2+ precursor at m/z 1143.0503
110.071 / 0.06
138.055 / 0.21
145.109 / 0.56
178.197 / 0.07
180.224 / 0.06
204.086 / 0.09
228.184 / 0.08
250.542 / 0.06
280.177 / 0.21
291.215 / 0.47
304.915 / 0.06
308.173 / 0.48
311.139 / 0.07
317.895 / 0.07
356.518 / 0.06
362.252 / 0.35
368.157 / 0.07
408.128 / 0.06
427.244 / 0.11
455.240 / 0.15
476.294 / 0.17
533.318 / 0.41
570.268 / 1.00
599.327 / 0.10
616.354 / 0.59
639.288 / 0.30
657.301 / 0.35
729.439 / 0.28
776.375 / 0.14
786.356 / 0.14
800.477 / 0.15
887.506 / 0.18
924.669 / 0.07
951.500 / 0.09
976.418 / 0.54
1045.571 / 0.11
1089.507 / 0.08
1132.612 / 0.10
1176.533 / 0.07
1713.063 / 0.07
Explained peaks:
145.109	intact tag
280.177	a1
291.215	y1
308.173	b1
362.252	y2
427.244	a2
455.240	b2
476.294	y3
533.318	y4
570.268	b3
616.354	y5-CH4SO
639.288	b4-H2O
657.301	b4
729.439	y6-CH4SO
786.356	b5-H2O
800.477	y7-CH4SO
887.506	y8-CH4SO
951.500	y8
976.418	b7
1045.571	y10-CH4SO
1089.507	b8
1132.612	y11-CH4SO
1176.533	b9
Best candidate: [iTRAQ4plex]-YFDSFGDLSSASAIM[Oxidation]GNAK[iTRAQ4plex]
Confidence: firm
Mass error: -2.8 ppm; Cleavages seen: 12 of 18; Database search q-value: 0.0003; Stretches of unproven order: F5-D7, S10-A11, S12-M15

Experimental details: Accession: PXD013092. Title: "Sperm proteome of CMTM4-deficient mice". The sample under study is from Mus musculus. The sample: material: sperm; itraq mix: Cmtm4 knockout and wild type. The digest was prepared with trypsin. The instrument in this experiment was Q Exactive.